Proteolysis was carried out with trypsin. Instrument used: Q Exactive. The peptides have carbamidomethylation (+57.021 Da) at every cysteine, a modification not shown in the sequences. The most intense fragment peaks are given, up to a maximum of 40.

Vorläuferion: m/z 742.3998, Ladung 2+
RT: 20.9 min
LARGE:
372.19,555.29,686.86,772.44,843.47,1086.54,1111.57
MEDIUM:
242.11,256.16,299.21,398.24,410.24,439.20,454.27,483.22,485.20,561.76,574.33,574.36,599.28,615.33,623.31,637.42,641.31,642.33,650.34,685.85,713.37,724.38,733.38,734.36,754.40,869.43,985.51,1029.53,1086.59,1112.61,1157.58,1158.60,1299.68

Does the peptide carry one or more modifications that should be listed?
None.

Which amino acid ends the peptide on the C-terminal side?
Arginine (R)

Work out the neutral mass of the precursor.
First m/z − 1.00728, then × 2: 1482.785 Da.

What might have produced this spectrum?
LAAAAGGEAPTALNTR
Match confidence: 99%

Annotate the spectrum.
1086.54 [y11], 772.44 [y7], 372.19 [y3-H2O], 843.47 [y8], 574.33 [y5], 1157.58 [y12], 685.85 [y15^2], 733.38 [precursor-H2O^2], 650.34 [y14^2], 623.31 [b8-H2O], 1029.53 [y10], 1299.68 [y14], 256.16 [b3], 641.31 [b8], 398.24 [b5]

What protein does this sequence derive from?
Flagellar associated protein (CHLRE_14g614850v5, A0A2K3CXH6), residues 193 to 208.

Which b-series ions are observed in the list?
b3, b5 and b8.

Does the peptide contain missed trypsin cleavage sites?
Missed sites: 0.

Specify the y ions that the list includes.
y5, y7, y8, y10, y11, y12, y14 and y15.